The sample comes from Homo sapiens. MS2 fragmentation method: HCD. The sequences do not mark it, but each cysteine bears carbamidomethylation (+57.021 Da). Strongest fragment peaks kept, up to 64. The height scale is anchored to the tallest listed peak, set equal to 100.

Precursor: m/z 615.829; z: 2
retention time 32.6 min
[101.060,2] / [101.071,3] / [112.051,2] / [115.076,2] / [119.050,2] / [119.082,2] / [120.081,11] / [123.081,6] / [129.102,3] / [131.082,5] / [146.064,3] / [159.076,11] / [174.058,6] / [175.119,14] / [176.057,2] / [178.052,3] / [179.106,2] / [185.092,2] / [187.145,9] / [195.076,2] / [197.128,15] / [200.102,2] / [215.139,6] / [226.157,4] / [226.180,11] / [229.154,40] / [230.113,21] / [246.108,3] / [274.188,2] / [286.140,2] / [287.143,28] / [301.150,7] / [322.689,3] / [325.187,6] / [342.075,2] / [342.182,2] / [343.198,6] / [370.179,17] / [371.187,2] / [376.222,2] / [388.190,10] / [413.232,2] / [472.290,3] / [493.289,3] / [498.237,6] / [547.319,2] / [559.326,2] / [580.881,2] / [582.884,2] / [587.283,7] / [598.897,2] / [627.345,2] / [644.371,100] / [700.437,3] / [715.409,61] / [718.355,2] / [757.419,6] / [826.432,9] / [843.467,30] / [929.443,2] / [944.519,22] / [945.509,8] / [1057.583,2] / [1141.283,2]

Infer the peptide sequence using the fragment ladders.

The precursor's neutral mass is 1229.643 Da, given m/z 615.829 and charge 2+.

y series | from C-terminus | start H2O + H+ (19.018):
y1 175.119: +156.101 = R
y2 274.188: +99.069 = V
y? 547.319: +273.131 = a gap (could be C(+57.02) + L/I, or S + W, in either order)
y? 644.371: +97.052 = P
y? 715.409: +71.038 = A
y? 843.467: +128.058 = Q
y? 944.519: +101.052 = T
Subtract the last y ion from the whole peptide (MH+): 286.13 = a stretch that the mass alone does not identify

b ladder from the N-terminus, baseline proton = 1.007:
b1 174.058: +173.051 = M with the terminal +42.01
b2 287.143: +113.085 = L/I
b3 388.190: +101.047 = T
b5 587.283: +199.093 = a gap (could be A + Q, in either order)

Sequence with mass gaps: [Acetyl]-MLTQAP(273.131 Da)VR. I and L are not distinguished.

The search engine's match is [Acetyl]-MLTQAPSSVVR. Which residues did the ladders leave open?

- SSV: calculated 273.132, observed 273.131
Calculated mass 1229.644 Da; observed 1229.643 Da.

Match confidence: almost certain
Peak annotations:
175.119	y1
274.188	y2
547.319	y5
644.371	y6
322.689	y6(2+)
715.409	y7
843.467	y8
944.519	y9
174.058	b1
287.143	b2
388.190	b3
587.283	b5
627.345	y6-17
413.232	y8-18(2+)
370.179	b3-18
498.237	b4-18
146.064	a1
185.092	internal-PS
187.145	internal-LT-28
197.128	internal-LT-18
200.102	internal-QA
215.139	internal-LT
230.113	internal-TQ
301.150	internal-TQA
325.187	internal-LTQ-18
343.198	internal-LTQ
101.071	immonium Q